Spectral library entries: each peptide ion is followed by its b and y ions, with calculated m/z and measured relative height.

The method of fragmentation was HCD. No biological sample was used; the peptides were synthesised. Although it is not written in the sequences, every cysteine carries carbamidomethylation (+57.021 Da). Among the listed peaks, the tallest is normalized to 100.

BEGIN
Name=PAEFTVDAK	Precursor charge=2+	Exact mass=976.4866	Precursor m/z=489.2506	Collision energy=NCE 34
> 147.1128 61 "y1"
> 169.0972 80 "b2"
> 218.1499 100 "y2"
> 298.1397 56 "b3"
> 333.1768 57 "y3"
> 432.2453 29 "y4"
> 445.2082 19 "b4"
> 533.2930 32 "y5"
> 546.2559 10 "b5"
> 680.3614 42 "y6"
> 760.3512 8 "b7"
> 809.4039 57 "y7"
> 831.3883 2 "b8"
> 880.4411 83 "y8"
END

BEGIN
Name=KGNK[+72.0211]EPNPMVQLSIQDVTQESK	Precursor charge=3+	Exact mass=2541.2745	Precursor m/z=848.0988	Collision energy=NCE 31
> 147.1128 29 "y1"
> 182.0974 1 "y3(2+)"
> 186.1237 1 "b2"
> 234.1448 20 "y2"
> 246.1266 8 "y4(2+)"
> 250.6450 2 "b4(2+)"
> 315.1663 36 "b5(2+)"
> 346.1847 9 "y6(2+)"
> 363.1874 17 "y3"
> 420.7141 28 "b7(2+)"
> 467.7274 2 "y8(2+)"
> 469.2405 76 "b8(2+)"
> 491.2460 18 "y4"
> 500.2827 10 "b4"
> 524.2695 9 "y9(2+)"
> 534.7607 20 "b9(2+)"
> 584.2950 25 "b10(2+)"
> 592.2937 26 "y5"
> 624.3275 2 "y11(2+)"
> 629.3253 27 "b5"
> 648.3243 7 "b11(2+)"
> 691.3621 18 "y6"
> 704.8663 13 "b12(2+)"
> 726.3781 4 "b6"
> 806.3890 42 "y7"
> 840.4210 100 "b7"
> 934.4476 48 "y8"
> 937.4738 79 "b8"
> 957.4855 6 "y17(2+)"
> 976.0013 3 "b17(2+)"
> 1047.5317 18 "y9"
> 1068.5143 31 "b9"
> 1134.5637 48 "y10"
> 1155.0757 1 "b20(2+)"
> 1167.5826 28 "b10"
> 1247.6478 22 "y11"
> 1295.6412 7 "b11"
> 1375.7063 16 "y12"
> 1408.7253 4 "b12"
> 1474.7748 7 "y13"
> 1495.7573 1 "b13"
> 1608.8414 1 "b14"
> 1736.9000 1 "b15"
END

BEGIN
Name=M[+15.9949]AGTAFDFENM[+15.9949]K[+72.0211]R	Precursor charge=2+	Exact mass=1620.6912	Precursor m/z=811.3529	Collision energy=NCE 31
> 175.1190 39 "y1"
> 219.0798 100 "b2"
> 276.1013 34 "b3"
> 377.1489 24 "b4"
> 448.1860 9 "b5"
> 514.2293 5 "y7(2+)"
> 522.2704 9 "y3"
> 587.7635 1 "y8(2+)"
> 595.2545 5 "b6"
> 623.2820 5 "y9(2+)"
> 636.3134 23 "y4"
> 702.3167 1 "y11(2+)"
> 710.2814 6 "b7"
> 765.3560 23 "y5"
> 912.4244 38 "y6"
> 1027.4513 37 "y7"
> 1100.4353 1 "b10"
> 1174.5198 40 "y8"
> 1245.5569 27 "y9"
> 1247.4707 1 "b11"
> 1346.6045 8 "y10"
> 1403.6260 13 "y11"
> 1474.6631 2 "y12"
END

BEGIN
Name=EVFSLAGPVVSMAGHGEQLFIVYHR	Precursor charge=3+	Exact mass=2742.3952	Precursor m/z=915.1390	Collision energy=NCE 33
> 175.1190 81 "y1"
> 229.1183 85 "b2"
> 312.1779 30 "y2"
> 376.1867 17 "b3"
> 474.2767 13 "y7(2+)"
> 475.2412 33 "y3"
> 538.3060 12 "y8(2+)"
> 574.3096 25 "y4"
> 687.3937 29 "y5"
> 834.4621 27 "y6"
> 872.9330 48 "y15(2+)"
> 947.5461 15 "y7"
> 972.0015 18 "y17(2+)"
> 1020.5278 64 "y18(2+)"
> 1049.0386 87 "y19(2+)"
> 1075.6047 18 "y8"
> 1084.5571 66 "y20(2+)"
> 1085.5537 100 "b21(2+)"
> 1184.6151 19 "y22(2+)"
> 1204.6473 16 "y9"
> 1258.1494 17 "y23(2+)"
> 1261.6688 75 "y10"
> 1398.7277 40 "y11"
> 1455.7491 59 "y12"
> 1526.7863 34 "y13"
> 1657.8268 20 "y14"
> 1744.8588 34 "y15"
END

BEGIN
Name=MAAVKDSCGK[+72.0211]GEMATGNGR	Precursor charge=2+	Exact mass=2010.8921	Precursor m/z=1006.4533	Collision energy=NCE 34
> 175.1190 39 "y1"
> 232.1404 28 "y2"
> 403.2048 56 "y4"
> 504.2525 71 "y5"
> 575.2896 41 "y6"
> 706.3301 44 "y7"
> 892.3942 100 "y9"
> 1092.5103 19 "y10"
> 1149.5317 47 "y11"
END

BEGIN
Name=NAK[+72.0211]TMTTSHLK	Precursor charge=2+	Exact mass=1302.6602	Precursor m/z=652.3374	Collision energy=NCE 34
> 147.1128 24 "y1"
> 186.0873 16 "b2"
> 260.1969 7 "y2"
> 386.2034 46 "b3"
> 397.2558 12 "y3"
> 409.2155 3 "y7(2+)"
> 484.2878 13 "y4"
> 559.7974 11 "y9(2+)"
> 585.3355 15 "y5"
> 686.3832 28 "y6"
> 817.4236 75 "y7"
> 918.4713 100 "y8"
> 1118.5874 34 "y9"
END

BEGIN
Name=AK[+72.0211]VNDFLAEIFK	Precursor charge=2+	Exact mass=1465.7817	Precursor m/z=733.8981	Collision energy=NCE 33
> 147.1128 9 "y1"
> 272.1605 100 "b2"
> 294.1812 22 "y2"
> 371.2289 14 "b3"
> 407.2653 14 "y3"
> 485.2718 1 "b4"
> 536.3079 16 "y4"
> 600.2988 1 "b5"
> 607.3450 20 "y5"
> 698.3796 1 "y11(2+)"
> 720.4291 11 "y6"
> 860.4512 1 "b7"
> 867.4974 14 "y7"
> 982.5244 12 "y8"
> 1060.5310 1 "b9"
> 1096.5674 40 "y9"
> 1195.6357 43 "y10"
END

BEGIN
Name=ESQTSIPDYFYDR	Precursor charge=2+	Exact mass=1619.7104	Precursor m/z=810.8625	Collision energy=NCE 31
> 175.1190 23 "y1"
> 217.0819 2 "b2"
> 290.1459 1 "y2"
> 345.1405 7 "b3"
> 446.1881 7 "b4"
> 453.2092 11 "y3"
> 488.2140 3 "y7(2+)"
> 533.2202 5 "b5"
> 544.7560 1 "y8(2+)"
> 600.2776 14 "y4"
> 646.3043 8 "b6"
> 763.3409 32 "y5"
> 975.4207 100 "y7"
> 1088.5048 10 "y8"
> 1175.5367 24 "y9"
> 1276.5845 11 "y10"
> 1404.6431 2 "y11"
END

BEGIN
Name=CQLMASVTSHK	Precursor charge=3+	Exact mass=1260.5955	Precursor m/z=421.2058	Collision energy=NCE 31
> 147.1128 100 "y1"
> 236.6293 18 "y4(2+)"
> 284.1717 53 "y2"
> 286.1635 20 "y5(2+)"
> 289.0965 38 "b2"
> 329.6796 4 "y6(2+)"
> 371.2037 40 "y3"
> 402.1806 57 "b3"
> 472.2514 83 "y4"
> 533.2211 19 "b4"
> 558.2523 1 "b10(2+)"
> 571.3198 16 "y5"
> 604.2582 8 "b5"
> 658.3519 25 "y6"
> 691.2902 7 "b6"
> 860.4294 4 "y8"
END